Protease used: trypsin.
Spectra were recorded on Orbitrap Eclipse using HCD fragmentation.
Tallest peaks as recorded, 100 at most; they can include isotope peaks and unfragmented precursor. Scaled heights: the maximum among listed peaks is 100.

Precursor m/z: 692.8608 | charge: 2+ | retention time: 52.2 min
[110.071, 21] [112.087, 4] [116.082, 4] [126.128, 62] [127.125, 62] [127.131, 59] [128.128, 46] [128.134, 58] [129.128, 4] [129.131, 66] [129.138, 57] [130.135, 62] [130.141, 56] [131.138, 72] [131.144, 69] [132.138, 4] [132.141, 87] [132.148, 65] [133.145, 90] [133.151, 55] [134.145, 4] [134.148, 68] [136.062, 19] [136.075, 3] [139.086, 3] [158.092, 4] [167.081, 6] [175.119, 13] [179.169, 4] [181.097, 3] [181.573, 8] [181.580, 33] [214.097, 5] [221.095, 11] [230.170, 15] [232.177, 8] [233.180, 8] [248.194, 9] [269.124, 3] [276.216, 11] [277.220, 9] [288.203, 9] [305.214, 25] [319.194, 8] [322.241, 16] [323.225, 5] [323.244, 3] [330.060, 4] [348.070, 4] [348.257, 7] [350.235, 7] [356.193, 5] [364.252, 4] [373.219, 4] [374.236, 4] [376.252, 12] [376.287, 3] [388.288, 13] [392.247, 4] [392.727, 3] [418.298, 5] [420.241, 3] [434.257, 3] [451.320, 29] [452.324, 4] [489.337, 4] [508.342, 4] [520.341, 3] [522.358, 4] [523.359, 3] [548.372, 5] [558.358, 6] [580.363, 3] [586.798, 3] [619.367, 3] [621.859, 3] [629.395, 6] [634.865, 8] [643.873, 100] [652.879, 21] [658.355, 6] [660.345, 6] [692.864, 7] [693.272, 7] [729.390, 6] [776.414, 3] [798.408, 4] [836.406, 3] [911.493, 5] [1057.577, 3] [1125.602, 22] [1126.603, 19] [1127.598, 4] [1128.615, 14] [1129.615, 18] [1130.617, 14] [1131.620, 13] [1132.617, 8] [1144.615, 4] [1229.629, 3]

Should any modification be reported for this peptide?
Yes, it bears a TMTpro tag on the N-terminus and phosphorylation on S3.

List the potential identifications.
(tmtpro)-AIS(ph)APTSPTR 0.99

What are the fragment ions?
- precursor-H3PO4^2, 643.87
- tag reporter, 133.15
- tag reporter, 132.14
- tag reporter, 131.14
- tag reporter, 131.14
- tag reporter, 134.15
- tag reporter, 129.13
- tag reporter, 132.15
- tag reporter, 127.13
- tag reporter, 126.13
- tag reporter, 130.14
- tag reporter, 127.13
- tag reporter, 128.13
- tag reporter, 129.14
- tag reporter, 130.14
- tag reporter, 133.15
- tag reporter, 128.13
- intact tag, 305.21
- y1, 175.12
- b1, 376.25
- a1, 348.26
- precursor^2, 692.86
- y6, 658.36
- y7, 729.39
- b4-H3PO4, 629.40
- b3-H3PO4, 558.36
- y9-H3PO4, 911.49
- y3-NH3, 356.19
- tag reporter, 132.14
- b2, 489.34
- y1-NH3, 158.09
- y8-H3PO4, 798.41
- y3, 373.22
- tag reporter, 134.15
- imm. R-NH3, 112.09
- tag reporter, 129.13

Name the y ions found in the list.
y1, y3, y6 and y7.